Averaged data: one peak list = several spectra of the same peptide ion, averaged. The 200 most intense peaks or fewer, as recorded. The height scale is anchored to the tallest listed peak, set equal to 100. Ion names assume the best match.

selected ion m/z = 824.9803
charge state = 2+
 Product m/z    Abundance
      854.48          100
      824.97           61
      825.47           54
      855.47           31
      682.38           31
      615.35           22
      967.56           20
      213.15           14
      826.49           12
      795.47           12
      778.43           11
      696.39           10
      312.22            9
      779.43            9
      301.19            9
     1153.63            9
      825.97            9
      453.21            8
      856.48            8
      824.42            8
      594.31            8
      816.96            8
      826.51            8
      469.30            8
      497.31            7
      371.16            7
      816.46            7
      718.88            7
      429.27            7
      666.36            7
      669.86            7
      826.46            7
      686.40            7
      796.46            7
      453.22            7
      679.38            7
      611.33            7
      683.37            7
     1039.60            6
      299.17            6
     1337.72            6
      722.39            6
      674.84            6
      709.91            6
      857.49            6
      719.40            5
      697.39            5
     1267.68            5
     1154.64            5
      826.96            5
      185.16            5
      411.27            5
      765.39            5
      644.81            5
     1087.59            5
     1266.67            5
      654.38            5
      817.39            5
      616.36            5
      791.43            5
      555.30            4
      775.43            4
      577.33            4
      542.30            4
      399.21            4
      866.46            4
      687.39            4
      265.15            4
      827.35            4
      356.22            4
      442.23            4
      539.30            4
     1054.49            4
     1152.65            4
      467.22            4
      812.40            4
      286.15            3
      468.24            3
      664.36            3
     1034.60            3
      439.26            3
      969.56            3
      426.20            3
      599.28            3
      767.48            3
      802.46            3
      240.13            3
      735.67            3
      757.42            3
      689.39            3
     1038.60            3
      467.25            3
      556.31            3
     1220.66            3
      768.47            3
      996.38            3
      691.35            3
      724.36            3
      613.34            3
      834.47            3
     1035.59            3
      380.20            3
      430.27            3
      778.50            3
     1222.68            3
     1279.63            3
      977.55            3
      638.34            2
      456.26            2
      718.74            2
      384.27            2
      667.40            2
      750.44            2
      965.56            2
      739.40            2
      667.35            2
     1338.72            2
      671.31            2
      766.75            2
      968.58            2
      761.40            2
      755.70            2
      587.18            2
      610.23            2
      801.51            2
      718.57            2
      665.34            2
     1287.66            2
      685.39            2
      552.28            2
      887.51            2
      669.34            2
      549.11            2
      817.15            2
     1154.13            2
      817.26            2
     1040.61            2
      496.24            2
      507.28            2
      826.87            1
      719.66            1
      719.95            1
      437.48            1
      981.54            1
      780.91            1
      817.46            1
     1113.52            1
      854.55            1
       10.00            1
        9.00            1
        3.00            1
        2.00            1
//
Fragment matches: y3 +PGK = 301.19 | y4 +K = 429.27 | y5 +W = 615.35 | y6 +A = 686.40 | y7 +A = 757.42 | y8 +P = 854.48 | y9 +I = 967.56 | y10 +A = 1038.60 | y11 +N = 1152.65 | y12 +N = 1266.67 | y13 +A = 1337.72 | y13 2+ = 669.34 | y14 2+ +V = 718.88 | y15 2+ +L = 775.43 | b2 +VL = 213.15 | b3 +V = 312.22 | b5 +AN = 497.31 | b6 +N = 611.33 | b7 +A = 682.38 | b8 +I = 795.47 | b11 +PAA = 1034.60 | b12 +W = 1220.66 | y4-H2O = 411.27 | b6-NH3 = 594.31 | b7-H2O = 664.36 | b7-NH3 = 665.34 | b8-NH3 = 778.43 | b13-NH3 2+ = 666.36 | a2 = 185.16 | a7 = 654.38 | precursor-NH3 2+ = 816.46 | precursor 2+ = 824.97 | internal PAA = 240.13 | internal NAI = 299.17 | internal ANNA = 371.16 | y4 isotope = 430.27 | y5 isotope = 616.36 | b7 isotope = 683.37 | y14 2+ isotope = 719.40 | b8-NH3 isotope = 779.43 | b8 isotope = 796.46 | precursor-NH3 2+ isotope = 816.96 | precursor 2+ isotope = 825.47 | precursor 2+ 2nd isotope = 825.97 | precursor 2+ 3rd isotope = 826.46 | y8 isotope = 855.47 | y8 2nd isotope = 856.48 | y8 3rd isotope = 857.49 | y9 isotope = 968.58 | b11 isotope = 1035.59 | y12 isotope = 1267.68 | y13 isotope = 1338.72
Proposed sequence: VLVANNAIPAAWKPGK, probability 99%
Modified residues: none; Chemical formula: C77H125N21O19; Calculated mass: 1647.9461 Da; Backbone bonds with an ion: 13 of 15

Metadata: Source organism: Zea mays. Ion dissociation was performed by CID.